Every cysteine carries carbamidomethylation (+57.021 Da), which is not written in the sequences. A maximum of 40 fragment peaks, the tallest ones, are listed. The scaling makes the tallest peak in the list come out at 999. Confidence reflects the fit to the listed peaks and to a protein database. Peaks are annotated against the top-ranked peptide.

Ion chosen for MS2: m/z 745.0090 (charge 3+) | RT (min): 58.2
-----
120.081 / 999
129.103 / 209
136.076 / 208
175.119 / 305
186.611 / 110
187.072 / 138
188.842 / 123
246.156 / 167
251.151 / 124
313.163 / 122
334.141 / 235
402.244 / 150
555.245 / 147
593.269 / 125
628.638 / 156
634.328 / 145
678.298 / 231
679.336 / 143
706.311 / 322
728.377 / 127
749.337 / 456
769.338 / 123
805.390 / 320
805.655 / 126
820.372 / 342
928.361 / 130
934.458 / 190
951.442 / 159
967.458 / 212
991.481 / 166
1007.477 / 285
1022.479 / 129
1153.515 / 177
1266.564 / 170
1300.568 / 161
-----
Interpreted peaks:
m/z 175.119: y1
m/z 678.298: y5
m/z 749.337: y6
m/z 820.372: y7
m/z 967.458: y8
m/z 1153.515: y10
m/z 1300.568: y11
m/z 251.151: b2
m/z 706.311: b6
m/z 805.390: b7
m/z 1266.564: b11
m/z 187.072: internal-GE
m/z 334.141: internal-FGE
m/z 555.245: internal-PDENV
m/z 120.081: imm(F)
Suggested sequence: LHPDENVQFGEFAAQCSQR
Est. probability: 99%
PTMs: only the fixed ones
Calculated mass: 2232.0018 Da
Backbone bonds with an ion: 10 of 18
Precursor neutral mass: 2232.005 Da
Order taken from the database: L1-H2, P3-N6, G10-E11, Q15-Q18

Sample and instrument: Proteins were digested with trypsin. The peptides were measured on Q Exactive HF.